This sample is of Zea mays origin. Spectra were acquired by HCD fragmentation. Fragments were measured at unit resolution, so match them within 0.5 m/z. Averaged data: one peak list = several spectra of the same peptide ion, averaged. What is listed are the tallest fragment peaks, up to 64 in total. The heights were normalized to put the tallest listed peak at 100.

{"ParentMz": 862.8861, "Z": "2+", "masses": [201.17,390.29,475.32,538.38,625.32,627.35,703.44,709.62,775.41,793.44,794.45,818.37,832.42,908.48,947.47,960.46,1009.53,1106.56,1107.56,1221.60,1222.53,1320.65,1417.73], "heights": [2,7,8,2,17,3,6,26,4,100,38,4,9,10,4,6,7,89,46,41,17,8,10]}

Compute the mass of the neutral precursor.
Multiplying (m/z − 1.00728) by 2 gives a neutral mass of 1723.758 Da.

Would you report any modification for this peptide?
Modifications to report: none.

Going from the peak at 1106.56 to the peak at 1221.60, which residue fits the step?
Gap: 115.04 | Match: aspartate (D) | Residue mass: 115.03

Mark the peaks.
793.44 y6+, 908.48 y7+, 1009.53 y8+, 1106.56 y9+, 1221.60 y10+, 1320.65 y11+, 1417.73 y12+, 709.62 y12++, 775.41 y6-H2O+, 794.45 y6+ isotope, 1107.56 y9+ isotope, 1222.53 y10+ isotope

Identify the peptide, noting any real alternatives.
SGYPVDPTDPEYEQK, probability 99%

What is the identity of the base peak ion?
m/z 793.44 corresponds to y6+, i.e. the last 6 residues (PEYEQK), charge 1+.

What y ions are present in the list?
y6, y7, y8, y9, y10, y11 and y12.

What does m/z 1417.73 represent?
m/z 1417.73, ion y12+, the last 12 residues (PVDPTDPEYEQK), charge 1+.